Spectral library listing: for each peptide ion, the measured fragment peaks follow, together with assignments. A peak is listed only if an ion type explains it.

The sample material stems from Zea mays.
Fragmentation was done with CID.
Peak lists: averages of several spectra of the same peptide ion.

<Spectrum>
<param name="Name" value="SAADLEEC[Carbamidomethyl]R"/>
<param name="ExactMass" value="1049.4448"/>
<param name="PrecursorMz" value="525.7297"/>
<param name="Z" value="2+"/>
<mz>230.1118 335.1404 345.1344 458.2146 464.1836 516.7166 575.2177 587.2545 593.2244 706.3082 716.3077 803.3263 804.3110 821.3303 874.3475 875.3327 892.3690 963.4002</mz>
<relInt>2 11 10 5 21 2 3 2 66 54 3 4 7 73 8 2 100 4</relInt>
<annotation>"b3" "y2" "b4" "b5" "y3" "prec-18(2+)" "y4-18" "b6" "y4" "y5" "b7" "y6-18" "y6-17" "y6" "y7-18" "y7-17" "y7" "y8"</annotation>
</Spectrum>
Probability correct: 0.99

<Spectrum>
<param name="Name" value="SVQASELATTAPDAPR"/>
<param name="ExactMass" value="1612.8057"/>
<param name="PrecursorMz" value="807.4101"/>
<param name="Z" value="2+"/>
<mz>315.1617 386.1976 473.2279 555.2800 584.2614 602.2670 626.3182 697.3391 705.3431 705.8440 714.3503 715.3515 727.3657 768.3776 786.3873 798.3950 828.4092 887.4331 899.4457 970.4711 1012.5289 1041.5125 1141.5734 1228.5995 1299.6398</mz>
<relInt>22 26 16 100 41 22 57 18 12 16 32 38 60 25 34 26 90 16 90 18 38 19 22 22 15</relInt>
<annotation>"b3" "b4" "b5" "y5" "b6-18" "b6" "y6" "b7-18" "y14-18(2+)" "y14-18(2+) 13C" "y14(2+)" "b7" "y7" "b8-18" "b8" "prec-18(2+)" "y8" "b9" "y9" "b10-18" "y10" "b11-18" "y11" "y12" "y13"</annotation>
</Spectrum>
Probability correct: 0.99